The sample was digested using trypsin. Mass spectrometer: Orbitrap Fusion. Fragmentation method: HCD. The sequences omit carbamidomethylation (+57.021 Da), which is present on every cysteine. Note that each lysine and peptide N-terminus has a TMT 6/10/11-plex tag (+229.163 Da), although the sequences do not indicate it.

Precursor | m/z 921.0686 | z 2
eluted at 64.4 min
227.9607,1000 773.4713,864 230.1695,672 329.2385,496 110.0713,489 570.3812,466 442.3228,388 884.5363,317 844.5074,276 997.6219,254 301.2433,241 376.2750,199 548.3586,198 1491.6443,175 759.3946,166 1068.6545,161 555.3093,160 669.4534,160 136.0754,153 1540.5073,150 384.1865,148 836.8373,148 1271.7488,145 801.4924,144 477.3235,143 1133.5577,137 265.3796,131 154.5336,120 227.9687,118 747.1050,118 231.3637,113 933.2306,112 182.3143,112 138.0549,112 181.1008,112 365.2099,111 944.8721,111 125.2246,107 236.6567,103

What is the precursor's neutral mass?
Neutral mass: 1840.123 Da; formula: (m/z − 1.00728) × 2.

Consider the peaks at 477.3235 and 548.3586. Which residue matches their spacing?
The step is 71.0351; alanine (A) has residue mass 71.0371 and matches it.

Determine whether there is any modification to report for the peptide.
No, there is none to report.

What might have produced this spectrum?
1) VIQVTNIAPQATK [99%]

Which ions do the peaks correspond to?
tag ion = 230.1695, a_1 = 301.2433, b_1 = 329.2385, y_1 = 376.2750, b_2 = 442.3228, y_2 = 477.3235, y_3 = 548.3586, b_3 = 570.3812, b_4 = 669.4534, y_5 = 773.4713, y_6 = 844.5074, b_6 = 884.5363, b_7 = 997.6219, b_8 = 1068.6545, y_10 = 1271.7488

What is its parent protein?
Splicing factor SRp54 (Srp54, O61646), residues 9 to 21.

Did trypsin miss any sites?
None were missed.